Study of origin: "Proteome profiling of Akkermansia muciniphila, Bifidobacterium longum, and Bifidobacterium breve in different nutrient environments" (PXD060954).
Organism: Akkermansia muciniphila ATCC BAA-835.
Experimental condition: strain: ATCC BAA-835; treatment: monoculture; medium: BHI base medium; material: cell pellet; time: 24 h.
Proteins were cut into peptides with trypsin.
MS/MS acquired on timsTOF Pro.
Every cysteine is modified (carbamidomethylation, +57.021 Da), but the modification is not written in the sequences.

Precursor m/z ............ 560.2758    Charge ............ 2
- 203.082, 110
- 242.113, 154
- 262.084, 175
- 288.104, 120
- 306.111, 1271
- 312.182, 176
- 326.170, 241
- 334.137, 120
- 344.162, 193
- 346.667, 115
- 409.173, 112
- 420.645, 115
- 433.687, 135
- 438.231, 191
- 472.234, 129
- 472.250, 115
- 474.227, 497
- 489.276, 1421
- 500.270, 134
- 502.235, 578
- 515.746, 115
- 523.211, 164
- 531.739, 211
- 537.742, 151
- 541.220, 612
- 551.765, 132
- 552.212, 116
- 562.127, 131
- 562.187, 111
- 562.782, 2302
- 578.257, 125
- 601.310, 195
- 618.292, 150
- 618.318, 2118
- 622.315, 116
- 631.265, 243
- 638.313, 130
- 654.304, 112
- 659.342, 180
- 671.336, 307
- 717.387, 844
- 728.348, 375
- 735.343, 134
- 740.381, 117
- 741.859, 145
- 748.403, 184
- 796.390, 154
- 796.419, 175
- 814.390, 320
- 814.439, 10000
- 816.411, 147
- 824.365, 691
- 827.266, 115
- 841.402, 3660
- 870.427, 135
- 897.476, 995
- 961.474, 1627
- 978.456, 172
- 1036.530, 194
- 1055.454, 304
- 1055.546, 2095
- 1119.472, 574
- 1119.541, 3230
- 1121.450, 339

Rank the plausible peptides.
#1 TGM(+15.99)PVEGGSLR (0.99)

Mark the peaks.
489.276 -> y5 | 618.318 -> y6 +E | 717.387 -> y7 +V | 814.439 -> y8 +P | 961.474 -> y9 +M(+15.99) | 306.111 -> b3 +TGM(+15.99) | 502.235 -> b5 +PV | 472.250 -> y5-NH3 | 897.476 -> y9-CH4SO | 472.234 -> y9-H2O(2+) | 242.113 -> b3-CH4SO | 438.231 -> b5-CH4SO | 551.765 -> precursor-NH3(2+) | 1119.541 -> precursor | 326.170 -> int(PVE) | 344.162 -> int(M(+15.99)PV)